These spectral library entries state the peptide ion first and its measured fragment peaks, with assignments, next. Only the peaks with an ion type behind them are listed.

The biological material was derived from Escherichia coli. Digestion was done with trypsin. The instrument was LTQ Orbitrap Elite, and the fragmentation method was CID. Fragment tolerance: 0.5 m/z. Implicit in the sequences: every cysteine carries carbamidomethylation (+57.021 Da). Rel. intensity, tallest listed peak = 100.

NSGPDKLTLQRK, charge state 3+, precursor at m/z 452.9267
1) 146.93 (31) y1
2) 174.00 (68) a2
3) 183.88 (20) b2-H2O
4) 184.92 (41) b2-NH3
5) 201.93 (95) b2
6) 285.07 (26) y2-H2O
7) 303.28 (26) y2
8) 323.11 (58) y5++
9) 415.03 (22) y11+++
10) 431.12 (47) y3
11) 443.77 (50) y7++
12) 447.04 (54) prec-H2O+++
13) 544.21 (48) y4
14) 549.79 (26) y9++
15) 578.31 (100) y10++
16) 621.92 (66) y11++
17) 758.44 (29) y6
Confidence in the match: very strong, 99%